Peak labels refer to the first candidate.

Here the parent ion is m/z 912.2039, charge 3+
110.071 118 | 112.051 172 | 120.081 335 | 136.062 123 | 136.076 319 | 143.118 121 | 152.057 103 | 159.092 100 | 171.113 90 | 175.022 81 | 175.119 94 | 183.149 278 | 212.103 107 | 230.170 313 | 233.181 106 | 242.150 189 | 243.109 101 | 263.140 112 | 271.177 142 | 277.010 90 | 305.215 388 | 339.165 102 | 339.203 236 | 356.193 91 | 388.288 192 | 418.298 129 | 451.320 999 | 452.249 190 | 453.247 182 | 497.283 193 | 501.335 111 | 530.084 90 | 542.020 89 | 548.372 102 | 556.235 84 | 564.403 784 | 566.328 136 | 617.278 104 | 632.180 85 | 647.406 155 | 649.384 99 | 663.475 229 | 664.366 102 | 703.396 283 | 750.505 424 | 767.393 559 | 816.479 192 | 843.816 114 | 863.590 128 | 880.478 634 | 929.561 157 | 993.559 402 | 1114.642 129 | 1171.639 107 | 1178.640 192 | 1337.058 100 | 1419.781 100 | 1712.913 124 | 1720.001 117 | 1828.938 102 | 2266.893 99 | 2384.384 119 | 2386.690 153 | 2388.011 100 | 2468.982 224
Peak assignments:
451.320 y1 +K[+304.2071]
564.403 y2 +L
663.475 y3 +V
750.505 y4 +S
863.590 y5 +L
452.249 b1 +[+304.2071]-M[+15.9949]
767.393 b4 +ISD
880.478 b5 +L
993.559 b6 +I
1178.640 b9 +AGG
1419.781 b11 +IQ
501.335 b2-CH4SO
703.396 b4-CH4SO
816.479 b5-CH4SO
929.561 b6-CH4SO
1114.642 b9-CH4SO
242.150 int IAG
339.203 int IQP
356.193 int LQN
453.247 int PLQN
566.328 int PLQNL
305.215 intact tag
Candidate: [+304.2071]-M[+15.9949]ISDLIAGGIQPLQNLSVLK[+304.2071]
How sure: secure
Alternative assignments: none in contention
PTMs: a TMTpro tag on the N-terminus, oxidation on M1 and a TMTpro tag on K20 | Molecular formula: C110[13C]14H214N26[15N]4O35S | Error: -2.2 ppm | Bond coverage: 11 of 19 | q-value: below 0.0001 | Taxon: Homo sapiens | Stretches of unproven order: I2-D4, A7-G9, I10-Q11, P12-N15

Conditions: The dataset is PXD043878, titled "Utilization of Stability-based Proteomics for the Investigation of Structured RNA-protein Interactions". Organism(s): Homo sapiens. Enzyme used for proteolysis: trypsin. For these measurements the instrument was Orbitrap Exploris 480 and fragmentation was done by HCD.